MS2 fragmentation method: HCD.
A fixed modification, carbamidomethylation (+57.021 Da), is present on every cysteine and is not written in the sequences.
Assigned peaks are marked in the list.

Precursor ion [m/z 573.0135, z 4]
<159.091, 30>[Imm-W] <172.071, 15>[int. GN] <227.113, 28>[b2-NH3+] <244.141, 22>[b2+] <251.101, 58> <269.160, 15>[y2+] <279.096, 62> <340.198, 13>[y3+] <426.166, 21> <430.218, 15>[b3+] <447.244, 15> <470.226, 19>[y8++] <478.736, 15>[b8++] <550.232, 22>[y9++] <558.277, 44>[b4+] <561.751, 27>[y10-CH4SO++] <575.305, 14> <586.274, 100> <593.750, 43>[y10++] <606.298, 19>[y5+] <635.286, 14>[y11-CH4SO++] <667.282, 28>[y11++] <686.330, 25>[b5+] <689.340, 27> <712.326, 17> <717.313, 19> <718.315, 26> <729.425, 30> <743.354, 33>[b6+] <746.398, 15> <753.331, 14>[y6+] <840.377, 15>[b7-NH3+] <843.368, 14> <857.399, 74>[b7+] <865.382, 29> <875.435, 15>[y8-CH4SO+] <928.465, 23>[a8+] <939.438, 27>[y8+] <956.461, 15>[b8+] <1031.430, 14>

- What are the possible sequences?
  SRWQQGNVFSCSVM(ox)HEALH [secure, 99%]

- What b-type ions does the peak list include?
  b2, b3, b4, b5, b6, b7 and b8.

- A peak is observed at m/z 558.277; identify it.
  That's b4+ at m/z 558.277, in other words the first 4 residues (SRWQ), charge 1+.